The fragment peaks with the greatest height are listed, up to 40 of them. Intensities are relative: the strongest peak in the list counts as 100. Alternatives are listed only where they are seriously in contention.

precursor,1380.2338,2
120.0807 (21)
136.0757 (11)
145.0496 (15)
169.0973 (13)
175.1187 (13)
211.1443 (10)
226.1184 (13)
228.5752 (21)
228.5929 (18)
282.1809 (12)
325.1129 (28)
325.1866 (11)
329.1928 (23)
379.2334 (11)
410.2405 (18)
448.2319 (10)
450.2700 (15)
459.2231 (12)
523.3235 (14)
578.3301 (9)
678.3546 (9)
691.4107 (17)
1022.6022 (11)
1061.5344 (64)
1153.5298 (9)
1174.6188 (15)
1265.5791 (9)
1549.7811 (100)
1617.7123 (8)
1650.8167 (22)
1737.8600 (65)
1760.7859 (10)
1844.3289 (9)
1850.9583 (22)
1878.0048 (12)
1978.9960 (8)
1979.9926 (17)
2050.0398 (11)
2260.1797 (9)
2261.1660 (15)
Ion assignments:
175.1187 → y1
329.1928 → y3
678.3546 → y6
1061.5344 → y10
1174.6188 → y11
1549.7811 → y14
1650.8167 → y15
1737.8600 → y16
1850.9583 → y17
1978.9960 → y18
2050.0398 → y19
2260.1797 → y21
1022.6022 → b10
169.0973 → internal PA
211.1443 → internal PL
282.1809 → internal APL
379.2334 → internal PAPL
410.2405 → internal PLAQ
450.2700 → internal PAPLA
523.3235 → internal PLAQI
578.3301 → internal PAPLAQ
120.0807 → imm F
136.0757 → imm Y
1979.9926 → y18 isotope
2261.1660 → y21 isotope
Best match: ALFPAPLAQISTPMFLPSAQVSYPGR
Confidence: fairly confident, 90%
PTMs: none; Formula: C129H199N31O34S; Matched intensity: 73%; Bonds covered: 12 of 25; Source protein: RING finger protein 214 (RNF214, Q8ND24); Observed mass: 2758.453 Da

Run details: The sample analysed here came from Homo sapiens. Sample conditions: material: stress granule immunoprecipitate; genotype: FUS wild type; treatment: anti-GFP pull-down (GFP-G3BP1); stress: sodium arsenite 0.5 mM. Protein digestion was performed with trypsin. Fragmentation by HCD; spectra measured on Orbitrap Exploris 480.